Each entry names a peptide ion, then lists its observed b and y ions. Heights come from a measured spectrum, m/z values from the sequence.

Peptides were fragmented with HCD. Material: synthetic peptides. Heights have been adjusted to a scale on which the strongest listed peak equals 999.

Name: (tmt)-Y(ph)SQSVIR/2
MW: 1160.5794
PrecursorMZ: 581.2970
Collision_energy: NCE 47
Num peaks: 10
175.1190 999 y1
288.2030 110 y2
387.2714 60 y3
473.1999 410 b1
474.3035 70 y4
560.2319 130 b2
602.3621 30 y5
689.3940 70 y6
775.3225 140 b4
874.3909 20 b5

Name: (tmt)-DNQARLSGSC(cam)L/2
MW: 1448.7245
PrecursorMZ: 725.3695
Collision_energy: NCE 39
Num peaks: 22
132.1019 84 y1
292.1326 662 y2
345.1971 999 b1
379.1646 60 y3
407.7221 541 b5++
436.1860 60 y4
459.2401 337 b2
464.2641 48 b6++
507.7801 60 b7++
523.2181 72 y5
536.2908 72 b8++
579.8069 120 b9++
587.2986 626 b3
636.3021 48 y6
658.3358 397 b4
659.8222 193 b10++
792.4033 60 y7
814.4369 36 b5
863.4404 84 y8
991.4990 72 y9
1014.5530 36 b7
1105.5419 433 y10

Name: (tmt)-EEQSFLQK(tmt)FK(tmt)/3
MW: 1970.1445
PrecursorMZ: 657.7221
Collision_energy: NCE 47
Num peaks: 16
359.2128 999 b1
376.2757 729 y1
440.8047 70 y3++
488.2554 829 b2
504.8340 60 y4++
523.3442 759 y2
561.3760 40 y5++
616.3140 829 b3
703.3460 969 b4
724.9111 30 b8++
850.4144 679 b5
880.6021 130 y3
963.4985 330 b6
1008.6606 60 y4
1091.5570 260 b7
1121.7446 50 y5